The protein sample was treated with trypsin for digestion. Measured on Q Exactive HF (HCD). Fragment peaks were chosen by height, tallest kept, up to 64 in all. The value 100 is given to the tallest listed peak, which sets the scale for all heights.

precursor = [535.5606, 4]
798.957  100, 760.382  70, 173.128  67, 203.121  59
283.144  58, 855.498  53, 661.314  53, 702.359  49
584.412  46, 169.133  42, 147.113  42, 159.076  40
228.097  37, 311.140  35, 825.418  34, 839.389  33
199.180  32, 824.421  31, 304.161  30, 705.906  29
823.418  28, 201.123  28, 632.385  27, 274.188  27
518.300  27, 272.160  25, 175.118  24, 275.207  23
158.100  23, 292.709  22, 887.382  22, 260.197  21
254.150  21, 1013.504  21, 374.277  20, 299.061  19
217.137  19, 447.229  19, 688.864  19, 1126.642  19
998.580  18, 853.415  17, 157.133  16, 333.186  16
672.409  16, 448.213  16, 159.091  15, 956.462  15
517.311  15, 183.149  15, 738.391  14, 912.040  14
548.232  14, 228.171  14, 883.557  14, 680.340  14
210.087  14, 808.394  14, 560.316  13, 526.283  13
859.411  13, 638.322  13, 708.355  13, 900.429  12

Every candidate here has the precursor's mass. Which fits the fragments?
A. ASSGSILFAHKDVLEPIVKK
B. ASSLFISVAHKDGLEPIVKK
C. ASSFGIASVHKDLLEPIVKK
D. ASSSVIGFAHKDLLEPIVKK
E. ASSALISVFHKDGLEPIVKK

Option E. Ion matches (b and y): 6 for A, 9 for B, 6 for C, 6 for D and 12 for E.

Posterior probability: 99%
Assignments: y1 = 147.113 | y2 = 275.207 | y3 = 374.277 | y5 = 584.412 | y5²⁺ = 292.709 | y8 = 883.557 | y9 = 998.580 | y12²⁺ = 705.906 | y14²⁺ = 798.957 | y15²⁺ = 855.498 | y16²⁺ = 912.040 | b2 = 159.076 | b3-H2O = 228.097 | internal SAL-H2O = 254.150 | internal SAL = 272.160